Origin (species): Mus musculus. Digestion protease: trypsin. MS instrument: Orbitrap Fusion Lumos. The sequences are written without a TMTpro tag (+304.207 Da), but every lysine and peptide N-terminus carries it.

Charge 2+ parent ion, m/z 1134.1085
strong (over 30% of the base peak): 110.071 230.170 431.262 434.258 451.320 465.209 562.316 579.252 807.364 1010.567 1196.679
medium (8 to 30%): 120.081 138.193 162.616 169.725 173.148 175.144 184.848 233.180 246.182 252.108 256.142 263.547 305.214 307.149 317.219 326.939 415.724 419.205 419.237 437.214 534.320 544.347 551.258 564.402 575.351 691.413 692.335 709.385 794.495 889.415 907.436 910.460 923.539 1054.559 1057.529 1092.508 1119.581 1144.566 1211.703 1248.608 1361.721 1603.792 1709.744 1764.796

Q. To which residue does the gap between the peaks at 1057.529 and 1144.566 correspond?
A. Between the peaks lies a gap of 87.037, matching serine (S), for which the residue mass is 87.032.

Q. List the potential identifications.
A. EGAFSNFSISEETIK
Probability: 99%

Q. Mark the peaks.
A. immonium F 120.081, whole tag 305.214, b1 434.258, y1 451.320, a3 534.320, b3 562.316, y2 564.402, b4 709.385, y4 794.495, b6 910.460, y5 923.539, y6 1010.567, b7 1057.529, b8 1144.566

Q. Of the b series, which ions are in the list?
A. b1, b3, b4, b6, b7 and b8.

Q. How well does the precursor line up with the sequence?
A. Theory gives m/z 1134.1062; the error is then +2.0 ppm.

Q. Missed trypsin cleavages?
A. No missed sites.

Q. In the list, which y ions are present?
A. y1, y2, y4, y5 and y6.